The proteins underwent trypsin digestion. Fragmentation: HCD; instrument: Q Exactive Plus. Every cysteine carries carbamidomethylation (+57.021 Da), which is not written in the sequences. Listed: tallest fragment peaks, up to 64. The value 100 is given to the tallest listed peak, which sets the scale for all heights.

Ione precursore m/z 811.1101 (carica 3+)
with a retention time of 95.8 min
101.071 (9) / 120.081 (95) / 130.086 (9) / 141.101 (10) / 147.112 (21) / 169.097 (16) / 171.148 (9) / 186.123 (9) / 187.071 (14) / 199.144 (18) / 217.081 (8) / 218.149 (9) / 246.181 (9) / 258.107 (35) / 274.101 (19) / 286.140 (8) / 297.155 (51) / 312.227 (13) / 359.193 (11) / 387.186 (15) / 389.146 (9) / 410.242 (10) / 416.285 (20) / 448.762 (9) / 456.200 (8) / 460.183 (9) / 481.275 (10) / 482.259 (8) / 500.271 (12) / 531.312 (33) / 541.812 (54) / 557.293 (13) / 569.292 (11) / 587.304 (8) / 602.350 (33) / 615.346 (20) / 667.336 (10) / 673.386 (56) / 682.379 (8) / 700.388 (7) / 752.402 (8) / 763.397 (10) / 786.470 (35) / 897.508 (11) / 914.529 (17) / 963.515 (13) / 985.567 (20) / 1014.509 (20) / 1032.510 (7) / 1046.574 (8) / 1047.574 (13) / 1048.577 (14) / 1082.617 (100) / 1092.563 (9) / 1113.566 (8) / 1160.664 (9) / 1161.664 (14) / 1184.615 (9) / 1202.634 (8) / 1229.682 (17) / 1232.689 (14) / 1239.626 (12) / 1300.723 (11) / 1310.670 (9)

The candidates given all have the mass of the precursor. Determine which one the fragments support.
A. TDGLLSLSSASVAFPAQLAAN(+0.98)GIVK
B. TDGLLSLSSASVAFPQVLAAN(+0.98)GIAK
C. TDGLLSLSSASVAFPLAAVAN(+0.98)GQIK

A, TDGLLSLSSASVAFPAQLAAN(+0.98)GIVK.

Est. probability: 0.99
Labelled peaks: 1082.617 -> y11 | 120.081 -> Imm-F | 673.386 -> y7 | 541.812 -> y11++ | 297.155 -> int. PAQ | 258.107 -> int. AAN(+0.98) | 786.470 -> y8 | 531.312 -> y5 | 602.350 -> y6 | 147.112 -> y1 | 1014.509 -> b11-H2O | 985.567 -> y10 | 416.285 -> y4 | 615.346 -> y12++ | 274.101 -> b3 | 914.529 -> y9 | 1229.682 -> y12 | 169.097 -> int. PA | 387.186 -> b4 | 187.071 -> int. AN(+0.98) | 500.271 -> b5 | 359.193 -> a4 | 897.508 -> y9-NH3 | 1300.723 -> y13 | 569.292 -> b6-H2O | 410.242 -> int. PAQL | 141.101 -> int. PA-CO | 481.275 -> int. PAQLA | 246.181 -> y2 | 101.071 -> Imm-Q | 130.086 -> y1-NH3 | 1184.615 -> b13-H2O | 217.081 -> b2 | 682.379 -> b7-H2O | 286.140 -> int. DGL | 482.259 -> b5-H2O | 1202.634 -> b13 | 587.304 -> b6 | 1113.566 -> b12-H2O | 1032.510 -> b11 | 700.388 -> b7